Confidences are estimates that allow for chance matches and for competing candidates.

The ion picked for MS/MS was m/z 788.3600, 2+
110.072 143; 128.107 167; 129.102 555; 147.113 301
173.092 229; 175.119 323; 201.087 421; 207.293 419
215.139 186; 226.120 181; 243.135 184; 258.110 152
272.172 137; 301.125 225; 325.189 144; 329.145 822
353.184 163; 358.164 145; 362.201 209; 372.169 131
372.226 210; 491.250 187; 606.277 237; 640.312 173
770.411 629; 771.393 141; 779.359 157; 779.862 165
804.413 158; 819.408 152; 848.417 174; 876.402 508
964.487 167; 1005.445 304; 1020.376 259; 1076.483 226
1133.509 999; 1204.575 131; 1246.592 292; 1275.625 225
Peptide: AEQLGAEGNVDESQK as its M+1 isotope (strong, 85%) or something unlisted (very weak, 15%)
Molecular formula: C63H103N19O28
Monoisotopic mass: 1573.7220 Da
Organism: Homo sapiens
Neutral mass: 1574.705 Da (M+1 peak)
Residues whose order the peaks leave open: A1-E2, G8-V10, S13-Q14
Peak annotations: y1-H2O = 129.102; y1 = 147.113; a2 = 173.092; b2 = 201.087; int. EQ = 258.110; b3 = 329.145; y3 = 362.201; y4 = 491.250; y5 = 606.277; precursor-NH3++ = 779.359; precursor-NH3++ isotope = 779.862; y8 = 876.402; y9 = 1005.445; y10 = 1076.483; y11 = 1133.509; y12 = 1246.592

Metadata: Species of origin: Homo sapiens. Sample details: strain: OVISE; material: cultured cells; genotype: ARID1A mutant with tet-inducible wild-type ARID1A; treatment: doxycycline (ARID1A induction); dose: 1 µg/ml; time: 96 h; medium: RPMI 1640 with 10% fetal calf serum. Enzyme used for proteolysis: trypsin. Fragmentation type: HCD.